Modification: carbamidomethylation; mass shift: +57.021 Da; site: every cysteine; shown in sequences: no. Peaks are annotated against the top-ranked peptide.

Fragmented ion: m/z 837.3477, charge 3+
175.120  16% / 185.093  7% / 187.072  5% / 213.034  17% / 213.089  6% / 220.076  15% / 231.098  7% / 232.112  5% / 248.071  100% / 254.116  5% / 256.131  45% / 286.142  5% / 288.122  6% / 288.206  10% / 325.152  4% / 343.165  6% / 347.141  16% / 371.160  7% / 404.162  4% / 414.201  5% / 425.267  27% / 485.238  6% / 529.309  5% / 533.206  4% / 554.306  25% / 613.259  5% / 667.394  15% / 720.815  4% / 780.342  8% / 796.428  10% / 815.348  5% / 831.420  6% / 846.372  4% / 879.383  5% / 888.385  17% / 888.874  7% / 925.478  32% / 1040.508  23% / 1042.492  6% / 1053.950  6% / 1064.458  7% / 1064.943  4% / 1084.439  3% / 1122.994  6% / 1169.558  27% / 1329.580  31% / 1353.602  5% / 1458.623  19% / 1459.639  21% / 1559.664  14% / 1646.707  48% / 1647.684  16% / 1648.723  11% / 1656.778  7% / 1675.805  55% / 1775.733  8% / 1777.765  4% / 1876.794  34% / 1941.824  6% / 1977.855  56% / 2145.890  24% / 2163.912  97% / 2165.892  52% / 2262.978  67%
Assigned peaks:
m/z 175.120: y1 +R
m/z 288.206: y2 +L
m/z 425.267: y3 +H
m/z 554.306: y4 +E
m/z 667.394: y5 +L
m/z 796.428: y6 +E
m/z 925.478: y7 +E
m/z 1040.508: y8 +D
m/z 1169.558: y9 +E
m/z 1329.580: y10 +C
m/z 1458.623: y11 +Q(deam)
m/z 1559.664: y12 +T
m/z 780.342: y12++
m/z 1646.707: y13 +S
m/z 1775.733: y14 +E
m/z 888.385: y14++
m/z 1876.794: y15 +T
m/z 1977.855: y16 +T
m/z 1053.950: y17++ +E
m/z 2163.912: y18 +G
m/z 2262.978: y19 +V
m/z 248.071: b2 +SC
m/z 347.141: b3 +V
m/z 404.162: b4 +G
m/z 533.206: b5 +E
m/z 720.815: y11-H2O++
m/z 815.348: y13-NH3++
m/z 879.383: y14-H2O++
m/z 2145.890: y18-H2O
m/z 1122.994: y19-H2O++
m/z 220.076: a2
m/z 187.072: internal-GE
m/z 213.089: internal-ET-H2O
m/z 231.098: internal-ET
m/z 286.142: internal-VGE
m/z 288.122: internal-GET
Top candidate: SCVGETTESTQ(deam)CEDEELEHLR, 99%
Modified residues: deamidation on Q11
Elemental formula: C98H156N28O45S2
Monoisotopic mass: 2509.0221 Da
Error: -0.3 ppm
Cleavages seen: 19 of 20
From protein: Complement component C7 (C7, P10643)
Species: Homo sapiens
Measured neutral mass: 2509.021 Da

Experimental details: Organism(s): Homo sapiens. Experimental condition: material: laser-microdissected glomeruli (FFPE kidney biopsy); clinical group: dense deposit disease. Digest: trypsin.